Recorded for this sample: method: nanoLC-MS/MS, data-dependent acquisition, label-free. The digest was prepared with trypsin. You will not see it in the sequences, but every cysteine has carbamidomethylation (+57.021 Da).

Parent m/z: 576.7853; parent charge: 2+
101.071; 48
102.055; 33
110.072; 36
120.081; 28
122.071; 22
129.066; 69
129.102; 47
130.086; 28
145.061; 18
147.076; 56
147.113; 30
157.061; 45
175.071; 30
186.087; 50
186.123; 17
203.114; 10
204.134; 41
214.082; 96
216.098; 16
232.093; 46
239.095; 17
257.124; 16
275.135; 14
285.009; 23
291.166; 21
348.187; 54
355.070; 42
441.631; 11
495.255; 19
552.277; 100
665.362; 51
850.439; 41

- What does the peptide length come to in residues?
  It has 13 residues.

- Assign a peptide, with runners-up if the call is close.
  SSGAGQIGFGSGK
Confidence: 0.99

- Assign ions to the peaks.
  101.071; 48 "imm. Q"
102.055; 33 "?"
110.072; 36 "?"
120.081; 28 "imm. F"
122.071; 22 "?"
129.066; 69 "int(GA)"
129.102; 47 "y1-H2O"
130.086; 28 "y1-NH3"
145.061; 18 "int(SG)"
147.076; 56 "a2"
147.113; 30 "y1"
157.061; 45 "b2-H2O"
175.071; 30 "b2"
186.087; 50 "int(GQ)"
186.123; 17 "y2-H2O"
203.114; 10 "?"
204.134; 41 "y2"
214.082; 96 "b3-H2O"
216.098; 16 "int(SGA)"
232.093; 46 "b3"
239.095; 17 "?"
257.124; 16 "int(AGQ)"
275.135; 14 "?"
285.009; 23 "?"
291.166; 21 "y3"
348.187; 54 "y4"
355.070; 42 "?"
441.631; 11 "?"
495.255; 19 "y5"
552.277; 100 "y6"
665.362; 51 "y7"
850.439; 41 "y9"

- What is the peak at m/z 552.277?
  mz=552.277; ion=y6; description=the last 6 residues (GFGSGK), charge 1+

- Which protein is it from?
  Keratin, type I cytoskeletal 9 (Krt9, Q8CIS9), residues 452 to 464 (not unique: other genes encoding it, 1).